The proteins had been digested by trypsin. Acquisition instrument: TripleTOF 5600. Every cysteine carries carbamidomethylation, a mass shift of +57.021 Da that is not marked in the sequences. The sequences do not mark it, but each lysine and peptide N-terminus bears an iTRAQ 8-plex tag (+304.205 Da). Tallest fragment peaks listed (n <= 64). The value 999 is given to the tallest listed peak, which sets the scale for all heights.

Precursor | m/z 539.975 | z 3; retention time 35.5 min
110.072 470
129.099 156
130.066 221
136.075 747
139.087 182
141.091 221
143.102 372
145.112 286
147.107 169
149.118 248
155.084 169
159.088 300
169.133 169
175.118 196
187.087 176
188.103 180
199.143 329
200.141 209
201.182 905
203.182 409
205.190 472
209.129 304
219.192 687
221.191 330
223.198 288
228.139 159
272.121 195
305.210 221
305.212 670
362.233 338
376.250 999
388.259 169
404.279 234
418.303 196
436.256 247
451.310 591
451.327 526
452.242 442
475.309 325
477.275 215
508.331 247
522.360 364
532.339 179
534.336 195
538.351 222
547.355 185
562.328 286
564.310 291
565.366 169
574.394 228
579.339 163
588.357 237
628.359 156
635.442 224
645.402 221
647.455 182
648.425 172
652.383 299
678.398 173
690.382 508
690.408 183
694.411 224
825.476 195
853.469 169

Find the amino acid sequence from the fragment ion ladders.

Given a precursor m/z of 539.975 and a charge of 3+, the neutral mass equals 1616.903 Da.

Reading from the C-terminal end, the y series starts at water plus a proton (19.018):
y1 451.310: +432.292 = K(+304.21)
y2 508.331: +57.021 = G
y3 565.366: +57.035 = G
y4 652.383: +87.017 = S
Gap between the last y ion and the whole peptide (MH+): 965.53 = residues left unassigned

Reading the b ions from the N-terminus, with a proton (1.007) as the start:
b1 376.250: +375.243 = A with the terminal +304.21
b2 562.328: +186.078 = W
b3 690.382: +128.054 = Q

From b 690.382, y 652.383 and the neutral mass: 276.15 = possibly L/I + Y

That gives AWQ(276.15 Da)SGGK; these steps do not settle the rest.

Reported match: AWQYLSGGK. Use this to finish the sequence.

- YL: calculated 276.147, observed 276.15
Whole peptide: calculated 1616.914 Da, measured 1616.903.

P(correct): 0.99
Assignments:
451.310: y1 +K
508.331: y2 +G
565.366: y3 +G
652.383: y4 +S
376.250: b1 +A
562.328: b2 +W
690.382: b3 +Q
534.336: a2
136.075: imm. Y
159.088: imm. W
305.210: intact tag